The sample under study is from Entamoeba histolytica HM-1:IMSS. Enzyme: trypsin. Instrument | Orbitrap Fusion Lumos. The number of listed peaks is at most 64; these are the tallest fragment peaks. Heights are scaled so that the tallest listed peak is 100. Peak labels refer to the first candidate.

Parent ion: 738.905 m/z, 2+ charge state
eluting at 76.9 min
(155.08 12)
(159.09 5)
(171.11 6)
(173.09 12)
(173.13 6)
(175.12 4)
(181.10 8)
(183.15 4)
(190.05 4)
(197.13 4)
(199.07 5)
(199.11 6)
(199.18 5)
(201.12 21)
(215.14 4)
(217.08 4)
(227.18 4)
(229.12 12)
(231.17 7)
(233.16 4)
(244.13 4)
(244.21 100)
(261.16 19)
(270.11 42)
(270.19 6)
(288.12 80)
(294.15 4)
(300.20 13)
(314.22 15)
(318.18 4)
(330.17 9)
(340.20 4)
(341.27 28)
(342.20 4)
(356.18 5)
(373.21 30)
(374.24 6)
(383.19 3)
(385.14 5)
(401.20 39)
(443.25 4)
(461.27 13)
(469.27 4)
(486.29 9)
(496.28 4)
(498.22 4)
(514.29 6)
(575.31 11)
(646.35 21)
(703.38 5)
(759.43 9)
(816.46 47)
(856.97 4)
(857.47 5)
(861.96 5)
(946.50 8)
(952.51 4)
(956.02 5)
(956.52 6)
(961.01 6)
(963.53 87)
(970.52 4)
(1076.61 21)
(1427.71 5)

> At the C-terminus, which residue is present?
Residue: lysine (K).

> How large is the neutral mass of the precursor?
The neutral mass is 1475.795 Da, from (m/z − 1.00728) × 2.

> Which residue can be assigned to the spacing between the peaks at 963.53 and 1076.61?
gap=113.08; residue=leucine or isoleucine (L/I); residue mass=113.08

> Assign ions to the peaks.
{"y2 +NK": 261.16, "y3 +I": 374.24, "y4 +S": 461.27, "y5 +N": 575.31, "y6 +A": 646.35, "y7 +L": 759.43, "y8 +G": 816.46, "y9 +F": 963.53, "y10 +I": 1076.61, "b2 +AT": 173.09, "b3 +D": 288.12, "b4 +L": 401.20, "b5 +I": 514.29, "y2-NH3": 244.13, "y9-NH3": 946.50, "b2-H2O": 155.08, "b3-H2O": 270.11, "b4-H2O": 383.19, "b5-H2O": 496.28, "a4": 373.21, "a5": 486.29, "int GL": 171.11, "int SI-CO": 173.13, "int TD-H2O": 199.07, "int LI-CO": 199.18, "int SI": 201.12, "int TD": 217.08, "int LI": 227.18, "int DL": 229.12, "int IFG": 318.18, "int TDL": 330.17, "int DLI": 342.20, "int TDLI": 443.25}

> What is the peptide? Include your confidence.
ATDLIFGLANSINK, 99%

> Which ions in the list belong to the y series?
y2, y3, y4, y5, y6, y7, y8, y9 and y10.

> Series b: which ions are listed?
b2, b3, b4 and b5.